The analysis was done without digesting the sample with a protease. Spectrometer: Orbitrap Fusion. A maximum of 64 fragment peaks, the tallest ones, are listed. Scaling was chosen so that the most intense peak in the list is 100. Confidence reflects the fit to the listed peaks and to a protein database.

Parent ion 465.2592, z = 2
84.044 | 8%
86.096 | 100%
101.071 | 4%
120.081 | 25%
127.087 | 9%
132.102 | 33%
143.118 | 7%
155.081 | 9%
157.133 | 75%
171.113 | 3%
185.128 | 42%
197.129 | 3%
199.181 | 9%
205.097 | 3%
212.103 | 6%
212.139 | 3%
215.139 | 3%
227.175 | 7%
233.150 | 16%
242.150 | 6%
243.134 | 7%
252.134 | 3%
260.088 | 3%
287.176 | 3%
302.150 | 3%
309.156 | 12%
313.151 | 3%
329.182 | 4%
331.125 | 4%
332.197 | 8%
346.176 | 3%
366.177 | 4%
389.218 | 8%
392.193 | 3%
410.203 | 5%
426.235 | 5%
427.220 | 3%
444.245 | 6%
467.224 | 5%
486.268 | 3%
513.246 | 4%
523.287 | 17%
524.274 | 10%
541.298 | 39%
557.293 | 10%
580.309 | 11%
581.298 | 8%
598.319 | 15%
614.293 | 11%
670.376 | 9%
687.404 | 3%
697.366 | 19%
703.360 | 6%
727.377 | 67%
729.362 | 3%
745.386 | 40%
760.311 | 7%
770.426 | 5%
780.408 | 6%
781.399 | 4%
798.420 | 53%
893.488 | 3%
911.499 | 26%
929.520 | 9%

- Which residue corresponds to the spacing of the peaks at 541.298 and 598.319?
  Observed 57.021, residue mass 57.021, matched to glycine (G).

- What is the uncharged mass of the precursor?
  Subtract 1.00728 from the m/z and multiply the result by 2: 928.504 Da.

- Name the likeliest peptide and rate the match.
  AIFGPPNTL
Estimated confidence: 99%

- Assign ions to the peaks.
  86.096 immonium L/I; 157.133 a2+; 727.377 y7-H2O+; 798.420 b8+; 185.128 b2+; 745.386 y7+; 541.298 y5+; 132.102 y1+; 120.081 immonium F; 697.366 b7+; 523.287 y5-H2O+; 233.150 y2+; 598.319 y6+; 309.156 internal PPN; 580.309 y6-H2O+; 524.274 y5-NH3+; 155.081 internal GP; 127.087 internal GP-CO; 389.218 b4+; 332.197 b3+; 581.298 y6-NH3+; 444.245 y4+; 780.408 b8-H2O+; 212.103 internal PN; 426.235 y4-H2O+; 410.203 internal PPNT; 366.177 internal GPPN; 329.182 y3-H2O+; 215.139 y2-H2O+; 313.151 internal PNT; 427.220 y4-NH3+; 486.268 b5+; 252.134 internal GPP; 205.097 internal FG; 302.150 internal FGP

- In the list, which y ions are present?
  y1, y2, y4, y5, y6 and y7.

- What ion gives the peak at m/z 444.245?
  Peak m/z 444.245 -> y4+: the last 4 residues (PNTL), charge 1+.